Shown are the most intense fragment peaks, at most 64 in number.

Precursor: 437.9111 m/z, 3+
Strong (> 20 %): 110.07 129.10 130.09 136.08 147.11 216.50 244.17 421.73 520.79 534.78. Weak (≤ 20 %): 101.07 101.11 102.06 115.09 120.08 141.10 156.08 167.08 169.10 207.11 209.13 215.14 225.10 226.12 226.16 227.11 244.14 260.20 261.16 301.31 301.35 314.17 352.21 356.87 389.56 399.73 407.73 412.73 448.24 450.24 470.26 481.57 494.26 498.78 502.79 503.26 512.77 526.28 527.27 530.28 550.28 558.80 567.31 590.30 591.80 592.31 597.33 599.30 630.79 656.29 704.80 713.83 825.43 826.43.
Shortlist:
1) SRFRPPTPEPK [0.90]
Mods: none
Chemical formula: C59H94N18O16
Precursor error: +1.5 ppm
Backbone bonds with an ion: 4 of 10
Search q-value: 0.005
Protein: Large ribosomal subunit protein mL45 (Mrpl45, Q9D0Q7)
Position in protein: 39-49
Fragment matches:
  101.11 imm K
  102.06 imm E
  120.08 imm F
  129.10 y1-H2O
  130.09 y1-NH3
  147.11 y1
  226.16 y2-H2O
  244.14 b2
  244.17 y2
  314.17 b5-NH3++
  412.73 b7-H2O++
  421.73 b7++
  470.26 y4
  526.28 y9-NH3++
  534.78 b9++
  825.43 b7-NH3

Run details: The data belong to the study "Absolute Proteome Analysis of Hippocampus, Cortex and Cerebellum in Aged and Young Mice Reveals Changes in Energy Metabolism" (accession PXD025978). The sample is from Mus musculus. Digested with trypsin. The fragmentation method was HCD, and the measurements were made on Q Exactive HF.